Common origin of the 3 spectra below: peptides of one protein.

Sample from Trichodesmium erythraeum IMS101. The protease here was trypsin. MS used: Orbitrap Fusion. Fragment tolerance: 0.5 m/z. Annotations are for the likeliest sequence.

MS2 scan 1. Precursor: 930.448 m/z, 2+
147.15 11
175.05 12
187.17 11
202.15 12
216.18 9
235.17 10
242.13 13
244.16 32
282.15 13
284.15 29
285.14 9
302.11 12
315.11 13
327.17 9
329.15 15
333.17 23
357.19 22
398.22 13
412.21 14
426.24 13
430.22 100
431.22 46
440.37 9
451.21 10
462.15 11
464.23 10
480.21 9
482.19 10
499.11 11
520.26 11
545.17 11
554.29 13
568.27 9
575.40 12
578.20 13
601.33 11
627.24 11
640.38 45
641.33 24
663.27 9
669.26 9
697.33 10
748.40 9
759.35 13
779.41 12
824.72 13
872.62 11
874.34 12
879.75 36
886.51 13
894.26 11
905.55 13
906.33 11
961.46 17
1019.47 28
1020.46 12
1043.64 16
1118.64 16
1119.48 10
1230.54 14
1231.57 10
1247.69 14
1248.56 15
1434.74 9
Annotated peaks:
ion	m/z
y3+	430.22
y5+	640.38
y5+ isotope	641.33
y2+	333.17
y3-H2O+	412.21
y10+	1230.54
b7-H2O+	759.35
y2-H2O+	315.11
b2+	202.15
b5-H2O+	499.11
y1+	147.15
y10+ isotope	1231.57
Sequences that fit:
#1 NSEGELM[Oxidation]ENSIPIPWK, 0.99

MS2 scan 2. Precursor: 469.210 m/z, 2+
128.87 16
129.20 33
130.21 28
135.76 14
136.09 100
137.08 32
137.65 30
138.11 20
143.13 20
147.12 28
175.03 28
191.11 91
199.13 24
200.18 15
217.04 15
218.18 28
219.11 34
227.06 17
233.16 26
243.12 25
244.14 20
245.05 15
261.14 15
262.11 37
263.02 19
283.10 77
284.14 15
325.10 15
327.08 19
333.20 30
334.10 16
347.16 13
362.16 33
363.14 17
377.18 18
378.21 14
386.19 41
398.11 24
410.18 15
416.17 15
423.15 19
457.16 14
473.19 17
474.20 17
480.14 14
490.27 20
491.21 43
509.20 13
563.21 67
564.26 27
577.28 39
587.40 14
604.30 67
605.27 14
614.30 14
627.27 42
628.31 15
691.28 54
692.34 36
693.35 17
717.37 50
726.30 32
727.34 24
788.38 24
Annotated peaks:
ion	m/z
imm(Y)	136.09
a2+	283.10
y5+	627.27
y1-H2O+	129.20
y3+	333.20
y1+	147.12
y2+	218.18
y5+ isotope	628.31
y4+	480.14
Sequences that fit:
#1 FYFM[Oxidation]DAK, 0.99

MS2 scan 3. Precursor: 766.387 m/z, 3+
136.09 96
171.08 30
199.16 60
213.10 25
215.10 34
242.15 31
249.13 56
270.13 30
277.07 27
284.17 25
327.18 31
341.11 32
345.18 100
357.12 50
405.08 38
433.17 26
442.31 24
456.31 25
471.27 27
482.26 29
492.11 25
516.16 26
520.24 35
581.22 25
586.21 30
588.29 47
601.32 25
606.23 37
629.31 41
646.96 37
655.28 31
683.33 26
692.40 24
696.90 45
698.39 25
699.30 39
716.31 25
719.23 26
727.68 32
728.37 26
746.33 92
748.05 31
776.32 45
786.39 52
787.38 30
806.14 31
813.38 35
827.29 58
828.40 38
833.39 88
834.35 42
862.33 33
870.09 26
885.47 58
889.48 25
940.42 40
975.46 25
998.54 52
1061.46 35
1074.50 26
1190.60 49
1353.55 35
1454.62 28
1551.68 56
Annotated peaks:
ion	m/z
imm(Y)	136.09
y6+ or b6+	746.33
y7+	833.39
a2+	249.13
y13+ or b13+	1551.68
y10+	1190.60
y13++ or b13++	776.32
y7+ isotope	834.35
b3+	405.08
y11+	1353.55
y9+	1061.46
b4+	520.24
y12++	727.68
y4+	482.26
y12+	1454.62
b2+	277.07
y12-NH3++ or y12-H2O++	719.23
a4+	492.11
y15++	889.48
Sequences that fit:
#1 YLQDILPTYEDLSYTAHVR, 0.99

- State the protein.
  Uncharacterized protein (Tery_1090, Q116W8).

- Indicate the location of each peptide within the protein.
  YLQDILPTYEDLSYTAHVR (173-191), FYFMDAK (241-247), NSEGELMENSIPIPWK (590-605).

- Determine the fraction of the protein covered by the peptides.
  The coverage comes to 42 of 657 residues, or 6%.